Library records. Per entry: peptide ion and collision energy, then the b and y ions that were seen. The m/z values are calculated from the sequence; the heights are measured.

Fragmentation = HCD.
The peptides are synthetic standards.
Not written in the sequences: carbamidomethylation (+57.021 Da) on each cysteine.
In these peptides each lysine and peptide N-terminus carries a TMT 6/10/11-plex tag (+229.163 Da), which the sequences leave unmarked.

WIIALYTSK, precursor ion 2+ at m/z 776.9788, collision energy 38
376.276[50][y1] 416.250[100][b1]
463.308[41][y2] 529.334[91][b2]
564.355[38][y3] 642.418[62][b3]
713.455[64][b4] 727.419[58][y4]
826.539[31][b5] 840.503[24][y5]
911.540[54][y6] 989.602[15][b6]
1024.624[43][y7] 1137.708[23][y8]

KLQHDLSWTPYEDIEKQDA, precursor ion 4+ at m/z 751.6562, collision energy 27
205.082[4][y2] 333.140[7][y3]
523.305[11][b9^3+] 540.832[11][b5^2+]
555.656[7][b10^3+] 597.374[11][b6^2+]
610.010[7][b11^3+] 640.890[11][b7^2+]
653.024[7][b12^3+] 690.398[32][y4]
691.367[46][b13^3+] 718.859[11][y10^2+]
733.930[21][b8^2+] 784.453[100][b9^2+]
819.441[43][y5] 891.161[21][b16^3+]
914.512[11][b11^2+] 932.525[7][y6]
933.848[7][b17^3+] 979.033[11][b12^2+]
1036.546[36][b13^2+] 1047.552[11][y7]
1176.595[4][y8]

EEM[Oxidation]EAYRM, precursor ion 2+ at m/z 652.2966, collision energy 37
150.058[17][y1] 306.159[8][y2]
359.213[40][b1] 469.223[7][y3]
488.255[41][b2] 540.260[51][y4]
577.771[100][b7^2+] 635.291[8][b3]
669.302[19][y5] 764.333[21][b4]
835.370[16][b5] 998.434[8][b6]

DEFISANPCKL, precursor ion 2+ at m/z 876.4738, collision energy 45
345.197[97][b1] 474.240[100][b2]
489.360[10][y2] 621.308[52][b3]
649.390[6][y3] 734.392[17][b4]
746.443[20][y4] 821.424[15][b5]
860.486[3][y5] 892.461[5][b6]
1006.504[5][b7] 1018.555[3][y7]

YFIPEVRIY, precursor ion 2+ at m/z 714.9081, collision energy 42
182.081[3][y1] 295.165[8][y2]
340.192[2][y5^2+] 393.234[59][b1]
451.266[5][y3] 540.302[100][b2]
550.335[64][y4] 567.829[7][b7^2+]
653.386[81][b3] 679.377[2][y5]
750.439[2][b4] 776.430[28][y6]
879.481[32][b5] 889.514[8][y7]
978.550[8][b6] 1036.583[17][y8]

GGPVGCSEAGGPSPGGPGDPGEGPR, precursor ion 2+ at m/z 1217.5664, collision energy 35
175.119[1][y1] 272.172[1][y2]
287.192[2][b1] 329.193[11][y3]
344.213[3][b2] 540.334[5][b4]
597.356[2][b5] 612.310[100][y6]
757.386[3][b6] 844.418[2][b7]
881.411[2][y9] 938.433[1][y10]
973.461[9][b8] 1044.498[7][b9]
1092.507[5][y12] 1101.520[5][b10]
1158.541[7][b11] 1276.592[2][y14]
1333.613[2][y15] 1342.626[7][b13]
1390.635[2][y16] 1461.672[2][y17]
1496.700[2][b15] 1553.722[2][b16]
1822.823[14][b19] 1894.798[1][y21]

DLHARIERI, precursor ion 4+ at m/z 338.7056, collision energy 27
288.203[3][y2] 298.174[4][b3^2+]
298.847[59][y7^3+] 333.692[1][b4^2+]
336.542[28][y8^3+] 343.719[2][y5^2+]
345.197[100][b1] 379.238[71][y6^2+]
417.246[4][y3] 447.767[55][y7^2+]
458.281[24][b2] 504.309[2][y8^2+]
530.330[3][y4]